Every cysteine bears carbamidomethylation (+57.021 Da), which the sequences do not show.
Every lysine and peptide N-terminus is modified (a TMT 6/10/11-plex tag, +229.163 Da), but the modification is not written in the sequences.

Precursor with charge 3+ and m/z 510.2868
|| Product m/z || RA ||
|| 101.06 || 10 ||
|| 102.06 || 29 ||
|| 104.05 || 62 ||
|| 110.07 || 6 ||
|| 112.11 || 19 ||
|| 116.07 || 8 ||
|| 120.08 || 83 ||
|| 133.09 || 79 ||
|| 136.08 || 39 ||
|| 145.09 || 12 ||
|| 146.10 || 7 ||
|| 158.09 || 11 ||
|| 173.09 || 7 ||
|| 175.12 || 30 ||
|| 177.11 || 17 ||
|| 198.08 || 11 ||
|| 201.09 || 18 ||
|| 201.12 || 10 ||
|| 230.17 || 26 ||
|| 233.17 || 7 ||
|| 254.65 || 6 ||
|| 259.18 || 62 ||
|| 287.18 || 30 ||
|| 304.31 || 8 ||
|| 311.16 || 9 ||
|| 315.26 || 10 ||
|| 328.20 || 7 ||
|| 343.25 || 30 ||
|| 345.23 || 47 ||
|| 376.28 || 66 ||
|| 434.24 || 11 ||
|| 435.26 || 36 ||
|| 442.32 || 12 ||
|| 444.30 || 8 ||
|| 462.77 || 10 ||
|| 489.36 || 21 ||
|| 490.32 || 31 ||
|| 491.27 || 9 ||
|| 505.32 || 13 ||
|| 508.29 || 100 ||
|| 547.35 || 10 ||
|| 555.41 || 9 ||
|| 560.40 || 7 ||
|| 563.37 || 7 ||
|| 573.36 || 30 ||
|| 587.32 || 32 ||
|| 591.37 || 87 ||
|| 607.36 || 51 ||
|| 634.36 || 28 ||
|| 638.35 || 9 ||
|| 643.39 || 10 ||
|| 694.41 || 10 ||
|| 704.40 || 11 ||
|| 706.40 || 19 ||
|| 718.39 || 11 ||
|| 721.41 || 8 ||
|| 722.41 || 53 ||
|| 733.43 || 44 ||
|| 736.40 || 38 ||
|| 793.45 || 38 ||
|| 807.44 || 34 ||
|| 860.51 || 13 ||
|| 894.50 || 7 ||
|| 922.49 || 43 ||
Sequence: IFTMAEVYGIR
Match probability: 0.99
Elemental formula: C68[13C]4H114N15[15N]O18S
Precursor mass error: +4.1 ppm
Explained intensity: 59%
Backbone bonds with an ion: 9 of 10
From protein: Importin 9 (Ipo9, D4A857)
Stretches of unproven order: G9-I10
Fragment annotation: 508.29 = y4 | 591.37 = b3 | 120.08 = imm F | 104.05 = imm M | 722.41 = b4 | 607.36 = y5 | 345.23 = y3 | 922.49 = b6 | 136.08 = imm Y | 736.40 = y6 | 793.45 = b5 | 807.44 = y7 | 490.32 = b2 | 343.25 = b1 | 175.12 = y1 | 573.36 = b3-H2O | 102.06 = imm E | 230.17 = whole tag | 201.09 = int. AE | 704.40 = b4-H2O | 718.39 = y6-H2O | 158.09 = y1-NH3 | 315.26 = a1 | 694.41 = a4 | 328.20 = y3-NH3 | 894.50 = a6 | 563.37 = a3 | 173.09 = int. AE-CO | 254.65 = y4^2

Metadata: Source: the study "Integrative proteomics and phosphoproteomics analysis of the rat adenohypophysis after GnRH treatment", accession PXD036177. The material is from Rattus norvegicus. Proteolytic enzyme: trypsin. Setup: Q Exactive HF, HCD.